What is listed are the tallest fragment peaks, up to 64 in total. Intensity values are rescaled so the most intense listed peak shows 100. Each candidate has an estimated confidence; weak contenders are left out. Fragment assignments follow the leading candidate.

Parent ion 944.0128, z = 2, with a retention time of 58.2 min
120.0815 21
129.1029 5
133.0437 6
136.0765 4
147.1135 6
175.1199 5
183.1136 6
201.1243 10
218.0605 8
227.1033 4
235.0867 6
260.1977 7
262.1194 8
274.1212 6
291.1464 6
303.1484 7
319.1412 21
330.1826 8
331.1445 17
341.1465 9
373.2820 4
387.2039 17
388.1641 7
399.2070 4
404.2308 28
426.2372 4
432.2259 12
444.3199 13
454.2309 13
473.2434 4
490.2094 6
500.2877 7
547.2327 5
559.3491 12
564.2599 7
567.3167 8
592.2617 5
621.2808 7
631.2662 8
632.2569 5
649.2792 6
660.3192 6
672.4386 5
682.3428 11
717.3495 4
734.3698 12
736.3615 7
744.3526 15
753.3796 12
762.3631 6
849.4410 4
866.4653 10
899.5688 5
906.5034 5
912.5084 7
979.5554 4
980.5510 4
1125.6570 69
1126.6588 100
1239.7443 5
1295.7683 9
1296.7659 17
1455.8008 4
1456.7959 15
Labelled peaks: 147.11 is y1 | 260.20 is y2 | 373.28 is y3 | 444.32 is y4 | 559.35 is y5 | 672.44 is y6 | 899.57 is y8 | 1125.66 is y10 | 1295.77 is y12 | 1455.80 is y13 | 262.12 is b3 | 319.14 is b4 | 432.23 is b5 | 592.26 is b6 | 649.28 is b7 | 762.36 is b8 | 129.10 is y1-H2O | 906.50 is y17-H2O^2 | 631.27 is b7-H2O | 744.35 is b8-H2O | 291.15 is a4 | 404.23 is a5 | 564.26 is a6 | 621.28 is a7 | 734.37 is a8 | 331.14 is internal GLC[+57.0215] | 341.15 is internal PEN | 388.16 is internal GLC[+57.0215]G | 454.23 is internal IPEN | 567.32 is internal PENLI | 682.34 is internal PENLID | 120.08 is Imm-F | 133.04 is Imm-C(cam)
Leading candidate: GGFGLC[+57.0215]GIPENLIDALLK
Conf.: very high, 99%
Lower-ranked matches: n/a
Mods: carbamidomethylation on C6
Molecular formula: C85H139N21O25S
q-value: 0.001
From protein: Succinyl-CoA:3-ketoacid coenzyme A transferase 1, mitochondrial (OXCT1, P55809)
Location: 62-79
Protein's organism: Homo sapiens
Neutral mass: 1886.011 Da
Cleavage: one end was not made by the enzyme
Order not fixed by the main ion series: G1-F3, P9-E10, N11-L12

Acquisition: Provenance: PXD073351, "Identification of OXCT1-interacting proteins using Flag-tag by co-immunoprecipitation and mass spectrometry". Origin (species): Homo sapiens. Conditions of this sample: strain: Huh7; material: cells; extract: Flag immunoprecipitate, in-gel trypsin digest. Digested with trypsin. MS instrument: Q Exactive HF-X | fragmentation: HCD.